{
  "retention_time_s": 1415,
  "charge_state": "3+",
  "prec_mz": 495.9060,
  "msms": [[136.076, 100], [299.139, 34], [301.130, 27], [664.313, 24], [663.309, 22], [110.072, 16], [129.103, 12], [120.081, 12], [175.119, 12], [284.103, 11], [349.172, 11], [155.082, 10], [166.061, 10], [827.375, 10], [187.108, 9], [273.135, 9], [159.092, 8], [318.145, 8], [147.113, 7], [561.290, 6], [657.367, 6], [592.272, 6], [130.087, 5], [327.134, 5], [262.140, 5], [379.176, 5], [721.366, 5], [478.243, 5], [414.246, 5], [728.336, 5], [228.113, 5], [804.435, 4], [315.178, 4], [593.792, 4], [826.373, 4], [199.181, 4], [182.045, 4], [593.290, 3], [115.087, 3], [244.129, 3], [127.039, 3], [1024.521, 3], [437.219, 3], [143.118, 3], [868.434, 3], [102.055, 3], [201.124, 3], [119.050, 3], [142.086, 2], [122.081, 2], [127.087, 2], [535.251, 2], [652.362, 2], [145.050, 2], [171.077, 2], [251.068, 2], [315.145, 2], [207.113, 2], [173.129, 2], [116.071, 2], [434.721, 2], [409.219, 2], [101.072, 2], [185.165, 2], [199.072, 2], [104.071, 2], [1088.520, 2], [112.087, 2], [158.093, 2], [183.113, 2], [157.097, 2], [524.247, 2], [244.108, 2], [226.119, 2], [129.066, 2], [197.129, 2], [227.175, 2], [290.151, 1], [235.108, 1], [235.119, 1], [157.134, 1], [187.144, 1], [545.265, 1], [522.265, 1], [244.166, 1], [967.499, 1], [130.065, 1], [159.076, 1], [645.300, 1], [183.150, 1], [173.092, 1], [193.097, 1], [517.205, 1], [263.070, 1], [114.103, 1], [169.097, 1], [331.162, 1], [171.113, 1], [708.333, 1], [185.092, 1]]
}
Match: YHPGYFGK(cm)VGM(ox)R
Est. probability: 0.75
Alternatives: something else (confidence 0.25)
Measured neutral mass: 1484.696 Da
Ion assignments: 136.08 = immonium Y, 301.13 = b2+, 110.07 = immonium H, 120.08 = immonium F, 175.12 = y1+, 273.14 = a2+, 318.15 = internal-PGY, 561.29 = y10-CH4SO++, 657.37 = y6-CH4SO+, 379.18 = y3+, 721.37 = y6+, 478.24 = y4+, 414.25 = y4-CH4SO+, 804.44 = y7-CH4SO+, 315.18 = y3-CH4SO+, 593.79 = y10++ iso1, 593.29 = y10++, 1024.52 = y9-CH4SO+, 868.43 = y7+, 434.72 = y7++, 1088.52 = y9+, 112.09 = immonium R-NH3, 158.09 = y1-NH3+, 545.27 = b9-H2O++, 967.50 = y8-CH4SO+, 708.33 = internal-PGYFGK(cm)

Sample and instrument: Canvas samples extracted in GuHCl/TCEP/CAA/Tris at 80°C, LysC then trypsin digestion, C18 stage-tip cleanup; nanoLC C18 77 min gradient, DDA on Q Exactive HF (pilot top12, main top10) or Q Exactive HF-X. Conditions of this sample: material: painting ground layer (canvas). enzyme=trypsin. The fragmentation method was HCD, and the measurements were made on Q Exactive HF.